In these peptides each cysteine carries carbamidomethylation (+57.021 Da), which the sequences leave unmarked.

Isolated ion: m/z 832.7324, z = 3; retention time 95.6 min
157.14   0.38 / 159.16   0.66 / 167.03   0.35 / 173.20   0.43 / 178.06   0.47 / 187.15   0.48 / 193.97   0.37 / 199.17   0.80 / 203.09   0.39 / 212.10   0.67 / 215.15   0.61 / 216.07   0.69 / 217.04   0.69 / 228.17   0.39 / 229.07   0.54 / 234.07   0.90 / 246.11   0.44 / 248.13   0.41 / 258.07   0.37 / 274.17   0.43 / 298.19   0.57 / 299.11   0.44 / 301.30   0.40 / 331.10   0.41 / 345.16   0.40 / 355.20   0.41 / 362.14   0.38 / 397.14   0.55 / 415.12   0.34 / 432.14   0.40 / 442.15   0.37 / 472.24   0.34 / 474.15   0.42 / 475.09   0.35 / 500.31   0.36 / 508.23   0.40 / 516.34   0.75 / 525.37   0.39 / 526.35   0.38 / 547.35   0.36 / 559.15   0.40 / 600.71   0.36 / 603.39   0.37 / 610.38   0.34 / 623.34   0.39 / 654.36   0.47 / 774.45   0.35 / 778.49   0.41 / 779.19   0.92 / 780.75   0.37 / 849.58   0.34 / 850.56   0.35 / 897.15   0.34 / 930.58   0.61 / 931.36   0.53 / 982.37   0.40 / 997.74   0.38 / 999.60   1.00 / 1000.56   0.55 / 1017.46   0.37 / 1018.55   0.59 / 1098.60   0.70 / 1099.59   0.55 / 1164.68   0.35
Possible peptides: {"TPVVQEFESVELSCIITDSQTN": "highly likely"}
PTMs: only the fixed ones
Formula: C106H170N26O41S
Theoretical neutral mass: 2495.1738 Da
Precursor mass error: +0.6 ppm
Matched intensity: 19%
Cleavages seen: 11 of 21
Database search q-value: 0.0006
Observed mass: 2495.175 Da
Specificity: one end was not made by the enzyme
What each peak is:
157.14   0.38 (unknown) / 159.16   0.66 (unknown) / 167.03   0.35 (unknown) / 173.20   0.43 (unknown) / 178.06   0.47 (unknown) / 187.15   0.48 (unknown) / 193.97   0.37 (unknown) / 199.17   0.80 (b2) / 203.09   0.39 (unknown) / 212.10   0.67 (unknown) / 215.15   0.61 (unknown) / 216.07   0.69 (unknown) / 217.04   0.69 (unknown) / 228.17   0.39 (unknown) / 229.07   0.54 (unknown) / 234.07   0.90 (y2) / 246.11   0.44 (unknown) / 248.13   0.41 (unknown) / 258.07   0.37 (unknown) / 274.17   0.43 (unknown) / 298.19   0.57 (b3) / 299.11   0.44 (unknown) / 301.30   0.40 (unknown) / 331.10   0.41 (unknown) / 345.16   0.40 (unknown) / 355.20   0.41 (unknown) / 362.14   0.38 (y3) / 397.14   0.55 (b4) / 415.12   0.34 (unknown) / 432.14   0.40 (unknown) / 442.15   0.37 (unknown) / 472.24   0.34 (unknown) / 474.15   0.42 (unknown) / 475.09   0.35 (unknown) / 500.31   0.36 (unknown) / 508.23   0.40 (unknown) / 516.34   0.75 (unknown) / 525.37   0.39 (b5) / 526.35   0.38 (unknown) / 547.35   0.36 (unknown) / 559.15   0.40 (unknown) / 600.71   0.36 (unknown) / 603.39   0.37 (unknown) / 610.38   0.34 (unknown) / 623.34   0.39 (b11^2) / 654.36   0.47 (b6) / 774.45   0.35 (unknown) / 778.49   0.41 (y7) / 779.19   0.92 (unknown) / 780.75   0.37 (unknown) / 849.58   0.34 (unknown) / 850.56   0.35 (unknown) / 897.15   0.34 (unknown) / 930.58   0.61 (b8) / 931.36   0.53 (unknown) / 982.37   0.40 (unknown) / 997.74   0.38 (unknown) / 999.60   1.00 (unknown) / 1000.56   0.55 (unknown) / 1017.46   0.37 (b9) / 1018.55   0.59 (unknown) / 1098.60   0.70 (unknown) / 1099.59   0.55 (unknown) / 1164.68   0.35 (unknown)

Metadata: For digestion, trypsin was used. The spectra were recorded with HCD fragmentation. The fragment scans are low resolution (about ±0.5 m/z).